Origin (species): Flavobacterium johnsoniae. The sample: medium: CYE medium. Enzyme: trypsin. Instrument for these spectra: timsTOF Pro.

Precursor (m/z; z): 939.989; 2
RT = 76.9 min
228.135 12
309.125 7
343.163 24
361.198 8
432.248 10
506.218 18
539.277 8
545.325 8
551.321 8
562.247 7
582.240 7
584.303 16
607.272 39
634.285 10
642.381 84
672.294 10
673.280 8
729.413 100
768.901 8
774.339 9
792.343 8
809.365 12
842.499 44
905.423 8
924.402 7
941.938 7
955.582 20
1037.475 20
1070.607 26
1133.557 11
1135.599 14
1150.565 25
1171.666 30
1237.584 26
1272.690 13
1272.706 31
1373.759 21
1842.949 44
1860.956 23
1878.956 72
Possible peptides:
- NLDYTTTDLLSPLADVK (0.99)
Monoisotopic mass: 1877.9622 Da
Share of listed intensity explained: 66%
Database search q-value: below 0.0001
Precursor neutral mass: 1877.963 Da
Order not fixed by the main ion series: N1-L2, A14-K17
Peaks accounted for: 432.248 is y(4)+; 545.325 is y(5)+; 642.381 is y(6)+; 729.413 is y(7)+; 842.499 is y(8)+; 955.582 is y(9)+; 1070.607 is y(10)+; 1171.666 is y(11)+; 1272.706 is y(12)+; 1373.759 is y(13)+; 768.901 is y(14)++; 228.135 is b(2)+; 343.163 is b(3)+; 506.218 is b(4)+; 607.272 is b(5)+; 809.365 is b(7)+; 924.402 is b(8)+; 1037.475 is b(9)+; 1150.565 is b(10)+; 1237.584 is b(11)+; 792.343 is b(7)-NH3+